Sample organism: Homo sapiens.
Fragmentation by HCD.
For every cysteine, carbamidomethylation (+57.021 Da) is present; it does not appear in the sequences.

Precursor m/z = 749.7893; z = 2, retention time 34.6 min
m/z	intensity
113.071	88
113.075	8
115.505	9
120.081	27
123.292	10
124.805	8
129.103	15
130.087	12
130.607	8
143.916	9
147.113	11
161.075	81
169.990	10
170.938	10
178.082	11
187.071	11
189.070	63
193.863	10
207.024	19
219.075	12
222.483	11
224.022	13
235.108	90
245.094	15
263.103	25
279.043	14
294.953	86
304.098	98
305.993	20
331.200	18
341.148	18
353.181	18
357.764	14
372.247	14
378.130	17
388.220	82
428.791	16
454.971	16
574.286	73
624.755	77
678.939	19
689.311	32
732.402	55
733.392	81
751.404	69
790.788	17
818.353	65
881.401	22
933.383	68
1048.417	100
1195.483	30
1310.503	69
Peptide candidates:
1) GMDFDDEDGEGPSK, 0.99
PTMs: none; Formula: C60H87N15O28S; Backbone bonds with an ion: 10 of 13; From protein: Aryl hydrocarbon receptor nuclear translocator 2 (ARNT2, Q9HBZ2); Location: 49-62; Taxon: Homo sapiens; Residues whose order the peaks leave open: G1-M2, G9-E10, P12-S13
Fragment assignments: y10+ (1048.417), b3+ (304.098), internal DF-CO (235.108), y4+ (388.220), a2+ (161.075), y6+ (574.286), y12+ (1310.503), y9+ (933.383), y8+ (818.353), b2+ (189.070), y7+ (689.311), y11+ (1195.483), imm(F) (120.081), internal DF (263.103), y3+ (331.200), internal GEGP (341.148), internal DFD (378.130), y1-H2O+ (129.103), y1-NH3+ (130.087), internal GE (187.071), y1+ (147.113)